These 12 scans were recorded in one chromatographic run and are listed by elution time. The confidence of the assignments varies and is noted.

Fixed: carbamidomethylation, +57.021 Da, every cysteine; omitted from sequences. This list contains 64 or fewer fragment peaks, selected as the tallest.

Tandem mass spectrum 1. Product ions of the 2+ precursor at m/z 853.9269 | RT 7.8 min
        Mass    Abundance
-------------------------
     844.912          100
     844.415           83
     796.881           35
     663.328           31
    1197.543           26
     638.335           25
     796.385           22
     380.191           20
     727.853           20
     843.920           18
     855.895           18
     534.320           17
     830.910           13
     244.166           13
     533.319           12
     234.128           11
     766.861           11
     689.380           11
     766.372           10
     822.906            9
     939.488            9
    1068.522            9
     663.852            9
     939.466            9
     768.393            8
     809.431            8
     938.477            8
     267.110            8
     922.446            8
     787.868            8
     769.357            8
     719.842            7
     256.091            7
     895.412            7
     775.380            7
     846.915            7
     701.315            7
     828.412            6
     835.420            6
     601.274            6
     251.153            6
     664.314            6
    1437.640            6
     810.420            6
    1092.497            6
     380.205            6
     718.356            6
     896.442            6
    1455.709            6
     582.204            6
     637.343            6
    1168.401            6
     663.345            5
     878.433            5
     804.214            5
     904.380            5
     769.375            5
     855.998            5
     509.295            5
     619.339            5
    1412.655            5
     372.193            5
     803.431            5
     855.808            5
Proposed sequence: IHEKEEEFETTRR as its M+3 isotope
Posterior probability: 0.75
Competing matches: something else - 0.25
Fragment assignments:
mz,ion
844.91,prec-NH3++ 13C2
844.42,prec-NH3++ 13C
380.19,b3+
843.92,prec-NH3++
534.32,y4+ 13C
533.32,y4+
766.37,b6+
939.49,y7+ 13C
809.43,y6+
938.48,y7+
895.41,b7+
251.15,b2+
718.36,y11-H2O++
637.34,b5+

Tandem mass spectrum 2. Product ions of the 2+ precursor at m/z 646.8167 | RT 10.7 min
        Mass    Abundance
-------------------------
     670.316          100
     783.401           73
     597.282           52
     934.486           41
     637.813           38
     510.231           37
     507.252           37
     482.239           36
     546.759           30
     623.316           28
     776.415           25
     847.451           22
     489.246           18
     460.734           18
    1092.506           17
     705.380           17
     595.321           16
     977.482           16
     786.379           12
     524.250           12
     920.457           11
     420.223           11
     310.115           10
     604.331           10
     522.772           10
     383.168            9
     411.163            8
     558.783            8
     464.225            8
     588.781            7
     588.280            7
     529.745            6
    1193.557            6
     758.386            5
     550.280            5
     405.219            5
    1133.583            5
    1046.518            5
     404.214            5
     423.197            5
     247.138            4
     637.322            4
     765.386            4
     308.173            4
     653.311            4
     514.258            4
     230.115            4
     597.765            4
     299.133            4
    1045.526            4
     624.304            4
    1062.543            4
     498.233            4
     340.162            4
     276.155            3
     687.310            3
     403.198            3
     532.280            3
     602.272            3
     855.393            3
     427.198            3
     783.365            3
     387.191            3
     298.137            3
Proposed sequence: VTDGHLYS(+27.99)GTSK
Posterior probability: 0.30
Competing matches: VTDGHLYSGTS(+27.99)K - 0.30; VTDGHLYSGT(+27.99)SK - 0.25
The fragments leave the site open.
Fragment assignments, taking the likeliest candidate:
mz,ion
670.32,y6+
783.40,y7+
597.28,y11++
637.81,prec-H2O++
510.23,b5+
507.25,y5+
482.24,a5+
546.76,y10++
623.32,b6+
489.25,y9++
460.73,y8++
1092.51,y10+
977.48,y9+
786.38,b7+
920.46,y8+
588.78,y11-H2O++ 13C
588.28,y11-H2O++
1193.56,y11+
765.39,y7-H2O+
308.17,GHL internal
298.14,b3-H2O+

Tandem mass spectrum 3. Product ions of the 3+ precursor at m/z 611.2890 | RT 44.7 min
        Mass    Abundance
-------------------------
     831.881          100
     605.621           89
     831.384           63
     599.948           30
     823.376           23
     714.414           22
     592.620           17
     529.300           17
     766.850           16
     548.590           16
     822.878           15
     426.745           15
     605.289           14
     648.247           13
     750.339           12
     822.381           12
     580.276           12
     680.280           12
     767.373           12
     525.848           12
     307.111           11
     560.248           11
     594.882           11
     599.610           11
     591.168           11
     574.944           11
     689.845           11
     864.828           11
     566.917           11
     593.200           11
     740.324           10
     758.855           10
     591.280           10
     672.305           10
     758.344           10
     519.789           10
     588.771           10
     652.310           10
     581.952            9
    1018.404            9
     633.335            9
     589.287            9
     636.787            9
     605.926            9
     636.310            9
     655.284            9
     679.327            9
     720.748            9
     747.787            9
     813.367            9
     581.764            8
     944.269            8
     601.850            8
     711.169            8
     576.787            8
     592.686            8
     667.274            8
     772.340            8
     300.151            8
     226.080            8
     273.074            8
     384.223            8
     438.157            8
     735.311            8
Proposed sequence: GIENELDWHGKPLGDK plus an aluminium ion in place of three protons (+23.958 Da), site not determined
Posterior probability: 0.40
Competing matches: something else - 0.60
Fragment assignments:
mz,ion
831.88,y14++ 13C
605.62,prec-NH3+++
831.38,y14++
823.38,y14-NH3++ 13C
714.41,y7+
529.30,y5+
766.85,y13++
822.88,y14-NH3++
605.29,prec-H2O+++
822.38,y14-H2O++
680.28,b6+
758.34,y13-NH3++
633.34,y11++
576.79,y10++
300.15,b3+

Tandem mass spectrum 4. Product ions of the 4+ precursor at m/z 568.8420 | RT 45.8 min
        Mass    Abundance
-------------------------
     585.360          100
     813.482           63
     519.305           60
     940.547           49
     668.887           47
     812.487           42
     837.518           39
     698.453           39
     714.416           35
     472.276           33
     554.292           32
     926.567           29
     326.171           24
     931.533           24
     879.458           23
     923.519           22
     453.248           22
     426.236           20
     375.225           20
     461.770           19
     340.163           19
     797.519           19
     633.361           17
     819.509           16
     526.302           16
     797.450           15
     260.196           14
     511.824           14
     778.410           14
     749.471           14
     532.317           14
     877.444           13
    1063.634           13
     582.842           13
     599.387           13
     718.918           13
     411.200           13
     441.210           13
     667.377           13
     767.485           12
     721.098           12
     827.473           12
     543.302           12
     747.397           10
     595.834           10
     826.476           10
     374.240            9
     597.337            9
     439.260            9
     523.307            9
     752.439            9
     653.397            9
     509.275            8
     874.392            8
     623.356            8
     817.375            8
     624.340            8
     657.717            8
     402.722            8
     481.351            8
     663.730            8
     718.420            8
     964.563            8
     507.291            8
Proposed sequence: LGVK(+14.02)PLGSAVATTHIVNKPDLK
Posterior probability: 0.80
Competing matches: something else - 0.20
Fragment assignments:
mz,ion
813.48,y7+
940.55,b19-H2O++
668.89,y12++
837.52,b9+
714.42,y6+
472.28,y4+
926.57,y8+
326.17,PDL internal
453.25,TTHI internal
426.24,PLGSA internal
375.23,y3+
340.16,TTH internal
633.36,y11++
819.51,b9-H2O+
797.45,y15++
260.20,y2+
532.32,y9++
1063.63,y9+
582.84,y10++
718.92,y13++ 13C
411.20,ATTH internal
523.31,y9-H2O++
718.42,y13++

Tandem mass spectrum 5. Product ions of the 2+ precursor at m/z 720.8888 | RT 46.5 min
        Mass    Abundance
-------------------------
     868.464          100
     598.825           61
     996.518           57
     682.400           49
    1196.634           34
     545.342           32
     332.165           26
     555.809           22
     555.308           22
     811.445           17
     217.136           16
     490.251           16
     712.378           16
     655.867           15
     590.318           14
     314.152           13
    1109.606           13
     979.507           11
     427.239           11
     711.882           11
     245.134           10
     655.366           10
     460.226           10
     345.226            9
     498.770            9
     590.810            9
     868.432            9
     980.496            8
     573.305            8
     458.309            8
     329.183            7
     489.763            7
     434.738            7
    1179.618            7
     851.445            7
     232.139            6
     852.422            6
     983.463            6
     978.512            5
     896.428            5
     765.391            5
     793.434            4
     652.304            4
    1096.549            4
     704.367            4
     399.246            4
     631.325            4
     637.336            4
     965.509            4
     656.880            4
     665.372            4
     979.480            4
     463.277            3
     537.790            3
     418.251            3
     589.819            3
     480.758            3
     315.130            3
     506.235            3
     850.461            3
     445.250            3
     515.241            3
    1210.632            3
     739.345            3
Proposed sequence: unknown

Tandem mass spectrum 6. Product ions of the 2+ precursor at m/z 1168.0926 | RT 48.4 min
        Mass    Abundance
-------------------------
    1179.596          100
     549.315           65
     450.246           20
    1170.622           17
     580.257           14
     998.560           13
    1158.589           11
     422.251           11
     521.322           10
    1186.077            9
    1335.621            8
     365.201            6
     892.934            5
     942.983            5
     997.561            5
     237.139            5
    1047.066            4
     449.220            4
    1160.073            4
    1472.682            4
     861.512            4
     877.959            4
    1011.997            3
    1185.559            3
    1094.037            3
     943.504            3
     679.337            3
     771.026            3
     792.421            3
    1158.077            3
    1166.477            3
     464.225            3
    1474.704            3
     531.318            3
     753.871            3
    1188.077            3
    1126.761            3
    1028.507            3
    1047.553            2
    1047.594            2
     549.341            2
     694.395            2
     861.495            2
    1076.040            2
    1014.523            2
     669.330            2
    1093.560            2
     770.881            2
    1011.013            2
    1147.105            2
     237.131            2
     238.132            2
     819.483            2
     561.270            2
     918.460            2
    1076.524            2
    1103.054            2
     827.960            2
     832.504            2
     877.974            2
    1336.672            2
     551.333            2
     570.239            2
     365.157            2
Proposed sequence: LAQHVPTLHPTSEELVMGNMK as its M+3 isotope
Posterior probability: 0.90
Elemental formula: C101H166N28O31S2
Calculated mass: 2331.1715 Da
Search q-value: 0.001
Fragment assignments:
mz,ion
549.32,b5+
450.25,b4+
580.26,y5+
998.56,b9+ 13C
422.25,a4+
521.32,a5+
1335.62,y12+
997.56,b9+
449.22,y4+
1472.68,y13+
679.34,y6+
792.42,y7+
1158.08,prec-NH3++
1093.56,b20++
770.88,b14++

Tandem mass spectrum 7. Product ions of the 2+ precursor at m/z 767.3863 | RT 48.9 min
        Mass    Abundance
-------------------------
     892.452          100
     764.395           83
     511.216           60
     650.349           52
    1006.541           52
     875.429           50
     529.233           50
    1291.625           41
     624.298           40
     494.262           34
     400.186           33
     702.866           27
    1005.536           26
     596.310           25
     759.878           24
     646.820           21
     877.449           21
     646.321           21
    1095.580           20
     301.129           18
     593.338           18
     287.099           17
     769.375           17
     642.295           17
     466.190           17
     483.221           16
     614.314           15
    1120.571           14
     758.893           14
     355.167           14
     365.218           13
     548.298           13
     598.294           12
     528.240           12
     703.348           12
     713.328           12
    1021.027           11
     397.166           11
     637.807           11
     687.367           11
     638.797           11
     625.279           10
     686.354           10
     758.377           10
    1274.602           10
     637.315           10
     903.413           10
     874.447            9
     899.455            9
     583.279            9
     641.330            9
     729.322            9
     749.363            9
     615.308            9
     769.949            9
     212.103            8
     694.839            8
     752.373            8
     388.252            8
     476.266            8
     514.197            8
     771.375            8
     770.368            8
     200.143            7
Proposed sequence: ELN(+0.98)GNIQNGVEFAK
Posterior probability: 0.85
Competing matches: ELNGN(+0.98)IQNGVEFAK - 0.15
The fragments leave the site open.
Elemental formula: C66H104N18O24
Calculated mass: 1532.7471 Da
Precursor error: +7.1 ppm
Fragment assignments, taking the likeliest candidate:
mz,ion
892.45,y8+
764.40,y7+
511.22,b5-H2O+
650.35,y6+
875.43,y8-NH3+
529.23,b5+
1291.63,y12+
624.30,b6-H2O+
494.26,y4+
400.19,LN(+0.98)GN internal
702.87,y13++
1005.54,y9+
646.82,y12++ 13C
646.32,y12++
593.34,y5+
287.10,N(+0.98)GN internal
365.22,y3+
397.17,b4-H2O+
637.81,y12-NH3++
625.28,b6-NH3+
758.38,prec-H2O++
1274.60,y12-NH3+
637.32,y12-H2O++
874.45,y8-H2O+
770.37,b7+

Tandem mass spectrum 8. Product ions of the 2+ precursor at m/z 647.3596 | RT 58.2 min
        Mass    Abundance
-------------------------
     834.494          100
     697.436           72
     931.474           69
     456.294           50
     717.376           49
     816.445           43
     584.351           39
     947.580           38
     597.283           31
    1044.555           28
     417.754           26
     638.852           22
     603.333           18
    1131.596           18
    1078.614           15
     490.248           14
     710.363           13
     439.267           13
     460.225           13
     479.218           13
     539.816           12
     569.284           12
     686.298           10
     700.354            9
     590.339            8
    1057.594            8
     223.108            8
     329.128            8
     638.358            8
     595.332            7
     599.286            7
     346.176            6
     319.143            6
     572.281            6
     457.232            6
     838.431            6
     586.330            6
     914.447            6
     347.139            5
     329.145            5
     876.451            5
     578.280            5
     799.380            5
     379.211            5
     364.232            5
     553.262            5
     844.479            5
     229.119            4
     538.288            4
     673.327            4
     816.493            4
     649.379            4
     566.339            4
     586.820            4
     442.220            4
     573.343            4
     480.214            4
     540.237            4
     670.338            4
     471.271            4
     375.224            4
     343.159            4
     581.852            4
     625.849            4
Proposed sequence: NTMIHLQPAIR
Posterior probability: 0.99
Elemental formula: C56H96N18O15S
Calculated mass: 1292.7023 Da
Precursor error: +1.8 ppm
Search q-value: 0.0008
Fragment assignments:
mz,ion
834.49,y7+
697.44,y6+
456.29,y4+
584.35,y5+
947.58,y8+
597.28,b5+
417.75,y7++
638.85,prec-NH3++
1078.61,y9+
710.36,b6+
439.27,y4-NH3+
460.23,b4+
539.82,y9++
569.28,a5+
590.34,y10++
329.13,b3-H2O+
638.36,prec-H2O++
319.14,a3+
838.43,b7+
347.14,b3+
379.21,HLQ internal
364.23,IHL internal
442.22,b4-H2O+

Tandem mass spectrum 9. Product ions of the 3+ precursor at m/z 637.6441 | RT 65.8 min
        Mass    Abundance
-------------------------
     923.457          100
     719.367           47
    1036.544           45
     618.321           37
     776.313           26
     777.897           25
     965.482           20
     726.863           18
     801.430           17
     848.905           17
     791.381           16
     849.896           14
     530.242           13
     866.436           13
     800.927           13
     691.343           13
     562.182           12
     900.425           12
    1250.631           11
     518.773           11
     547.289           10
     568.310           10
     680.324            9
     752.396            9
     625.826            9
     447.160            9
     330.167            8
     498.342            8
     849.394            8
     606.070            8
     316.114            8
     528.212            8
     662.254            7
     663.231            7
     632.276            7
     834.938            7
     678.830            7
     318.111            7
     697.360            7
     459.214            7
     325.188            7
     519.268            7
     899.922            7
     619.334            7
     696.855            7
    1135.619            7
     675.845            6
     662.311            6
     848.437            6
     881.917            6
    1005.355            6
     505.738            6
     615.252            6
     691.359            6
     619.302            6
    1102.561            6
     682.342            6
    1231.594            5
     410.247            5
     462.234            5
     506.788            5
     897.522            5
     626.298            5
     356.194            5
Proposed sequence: LTDEAMDVLGFT(+27.99)ADEKK
Posterior probability: 0.55
Competing matches: something else - 0.45
Fragment assignments:
mz,ion
923.46,y8+
719.37,y6+
1036.54,y9+
776.31,b7+
726.86,y13++
848.91,y15++
791.38,y14++
530.24,b5+
866.44,y7+
691.34,y12++
1250.63,y11+
518.77,y9++
568.31,y10++
625.83,y11++
447.16,DEAM internal
330.17,b3+
849.39,y7-NH3+
459.21,b4+
1135.62,y10+
848.44,y7-H2O+
682.34,y12-H2O++
462.23,y8++

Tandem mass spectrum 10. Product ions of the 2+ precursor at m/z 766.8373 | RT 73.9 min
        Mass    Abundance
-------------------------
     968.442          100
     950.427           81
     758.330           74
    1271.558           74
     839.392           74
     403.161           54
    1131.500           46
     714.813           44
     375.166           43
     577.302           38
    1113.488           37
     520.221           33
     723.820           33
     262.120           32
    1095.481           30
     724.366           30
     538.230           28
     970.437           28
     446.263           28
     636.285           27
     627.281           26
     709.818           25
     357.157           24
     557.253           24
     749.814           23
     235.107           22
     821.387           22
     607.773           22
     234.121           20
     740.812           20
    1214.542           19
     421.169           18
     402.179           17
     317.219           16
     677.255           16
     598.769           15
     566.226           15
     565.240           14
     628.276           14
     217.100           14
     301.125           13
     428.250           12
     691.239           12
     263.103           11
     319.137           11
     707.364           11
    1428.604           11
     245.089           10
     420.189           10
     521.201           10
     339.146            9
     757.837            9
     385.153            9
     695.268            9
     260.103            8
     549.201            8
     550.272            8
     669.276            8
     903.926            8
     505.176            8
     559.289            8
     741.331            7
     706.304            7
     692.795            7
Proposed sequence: NFGTYE(-18.01)DFMEGLK
Posterior probability: 0.50
Competing matches: NFGTYED(-18.01)FMEGLK - 0.35; something else - 0.15
The fragments leave the site open.
Fragment assignments, taking the likeliest candidate:
mz,ion
950.43,y8+
758.33,prec-NH3++
1271.56,y11+
839.39,y7+
403.16,b4-NH3+
577.30,y5+
1113.49,y9+
262.12,b2+
1095.48,y9-H2O+
724.37,y6+
446.26,y4+
636.29,y11++
627.28,y11-H2O++
709.82,y12++
557.25,y9++
235.11,DF-CO internal
821.39,y7-H2O+
607.77,y10++
234.12,a2+
1214.54,y10+
402.18,b4-H2O+
317.22,y3+
677.26,b6-NH3+
598.77,y10-H2O++
566.23,b5-NH3+
565.24,b5-H2O+
301.13,b3-H2O+
428.25,y4-H2O+
263.10,DF internal
319.14,b3+
245.09,b2-NH3+
420.19,b4+
757.84,prec-H2O++
505.18,E(-18.01)DFM internal
559.29,y5-H2O+

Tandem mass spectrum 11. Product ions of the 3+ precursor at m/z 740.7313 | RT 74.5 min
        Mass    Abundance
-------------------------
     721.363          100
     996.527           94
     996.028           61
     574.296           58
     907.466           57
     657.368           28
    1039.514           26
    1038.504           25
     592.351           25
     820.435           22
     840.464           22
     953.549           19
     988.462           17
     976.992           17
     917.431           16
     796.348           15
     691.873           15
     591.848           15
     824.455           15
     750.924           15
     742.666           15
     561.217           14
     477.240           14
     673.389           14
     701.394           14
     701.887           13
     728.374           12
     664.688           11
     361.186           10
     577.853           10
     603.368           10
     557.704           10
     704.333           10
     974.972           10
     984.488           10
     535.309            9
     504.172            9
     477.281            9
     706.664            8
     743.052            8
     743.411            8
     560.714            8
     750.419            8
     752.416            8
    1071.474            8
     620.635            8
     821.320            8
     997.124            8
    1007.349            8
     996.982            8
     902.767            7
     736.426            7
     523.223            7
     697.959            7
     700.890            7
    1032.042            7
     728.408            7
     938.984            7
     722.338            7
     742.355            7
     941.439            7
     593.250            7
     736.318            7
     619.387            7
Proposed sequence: TKPFKPLEQLMSVFPSQSR
Posterior probability: 0.90
Elemental formula: C101H162N26O28S
Calculated mass: 2219.1773 Da
Precursor error: -2.3 ppm
Fragment assignments:
mz,ion
721.36,y6+
996.53,y17++ 13C
996.03,y17++
574.30,y5+
907.47,y8+
657.37,b11++
1039.51,y9+ 13C
1038.50,y9+
820.44,y7+
691.87,b12-H2O++
591.85,b10++
477.24,y4+
361.19,y6++
704.33,y6-NH3+
535.31,b9++
750.42,b13++
700.89,b12++
938.98,y16-NH3++

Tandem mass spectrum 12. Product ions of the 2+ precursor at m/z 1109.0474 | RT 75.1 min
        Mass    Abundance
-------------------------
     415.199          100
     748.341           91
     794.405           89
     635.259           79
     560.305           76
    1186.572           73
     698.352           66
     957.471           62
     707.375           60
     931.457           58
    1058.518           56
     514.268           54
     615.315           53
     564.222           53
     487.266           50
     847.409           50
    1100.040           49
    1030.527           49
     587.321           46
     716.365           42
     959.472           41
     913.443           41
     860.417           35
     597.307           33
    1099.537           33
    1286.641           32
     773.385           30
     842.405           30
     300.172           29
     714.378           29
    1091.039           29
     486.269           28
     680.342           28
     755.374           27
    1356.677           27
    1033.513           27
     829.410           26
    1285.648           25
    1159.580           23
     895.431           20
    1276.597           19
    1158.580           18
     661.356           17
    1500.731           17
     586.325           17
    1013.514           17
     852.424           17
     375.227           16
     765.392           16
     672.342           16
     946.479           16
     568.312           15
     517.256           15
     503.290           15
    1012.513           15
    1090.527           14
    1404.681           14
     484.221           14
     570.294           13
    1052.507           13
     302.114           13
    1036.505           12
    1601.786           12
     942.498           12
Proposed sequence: IWDVTTGSAVQTYTFGSE(+14.02)LK
Posterior probability: 0.80
Competing matches: something else - 0.20
Fragment assignments:
mz,ion
415.20,b3+
698.35,b6-H2O+
931.46,b9+
514.27,b4+
615.32,b5+
1030.53,b10+
587.32,a5+
716.37,b6+
959.47,y18++
913.44,b9-H2O+
860.42,b8+
597.31,b5-H2O+
773.39,b7+
842.41,b8-H2O+
300.17,b2+
486.27,a4+
755.37,b7-H2O+
1159.58,b11+ 13C
1158.58,b11+
1013.51,b10-H2O+ 13C
852.42,y16++
1012.51,b10-H2O+
1404.68,b13-H2O+
1052.51,y19++

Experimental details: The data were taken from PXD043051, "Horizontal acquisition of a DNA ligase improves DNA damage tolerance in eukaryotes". The specimen is from Adineta vaga. Conditions of this sample: material: whole animal soluble protein extract. Cleaved with trypsin. The experiment used timsTOF Pro as its mass spectrometer.